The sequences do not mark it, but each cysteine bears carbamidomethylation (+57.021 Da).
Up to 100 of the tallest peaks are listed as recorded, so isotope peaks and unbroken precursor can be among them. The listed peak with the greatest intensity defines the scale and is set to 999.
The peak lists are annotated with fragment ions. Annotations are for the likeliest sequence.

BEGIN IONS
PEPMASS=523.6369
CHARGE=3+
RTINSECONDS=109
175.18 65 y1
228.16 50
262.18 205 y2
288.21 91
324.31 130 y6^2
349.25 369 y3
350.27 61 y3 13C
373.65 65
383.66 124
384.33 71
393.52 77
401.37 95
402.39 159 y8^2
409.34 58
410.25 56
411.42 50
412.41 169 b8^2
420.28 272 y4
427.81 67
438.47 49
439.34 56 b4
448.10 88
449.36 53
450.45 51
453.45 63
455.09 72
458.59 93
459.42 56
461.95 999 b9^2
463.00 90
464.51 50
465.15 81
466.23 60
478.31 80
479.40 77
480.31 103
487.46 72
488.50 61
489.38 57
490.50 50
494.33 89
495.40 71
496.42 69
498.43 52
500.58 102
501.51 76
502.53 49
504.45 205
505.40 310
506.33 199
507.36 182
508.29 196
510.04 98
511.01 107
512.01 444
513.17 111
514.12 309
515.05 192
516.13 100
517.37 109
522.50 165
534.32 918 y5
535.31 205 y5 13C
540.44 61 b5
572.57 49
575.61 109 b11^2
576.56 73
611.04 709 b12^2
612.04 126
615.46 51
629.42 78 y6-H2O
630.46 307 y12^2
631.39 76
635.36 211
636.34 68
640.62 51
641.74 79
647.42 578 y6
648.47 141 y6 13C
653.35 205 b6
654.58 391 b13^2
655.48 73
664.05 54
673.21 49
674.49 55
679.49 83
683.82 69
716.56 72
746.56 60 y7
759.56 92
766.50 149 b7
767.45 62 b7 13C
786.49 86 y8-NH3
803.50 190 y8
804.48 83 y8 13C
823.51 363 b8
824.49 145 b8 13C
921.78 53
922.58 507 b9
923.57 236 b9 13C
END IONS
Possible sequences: {"[Delta:H(2)C(2)]-LGLETLLGVLNASSR": "65%"}

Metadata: The digest was prepared with trypsin. The measurements were made on LTQ Orbitrap Velos. Expect fragment mass errors of up to 0.5 m/z.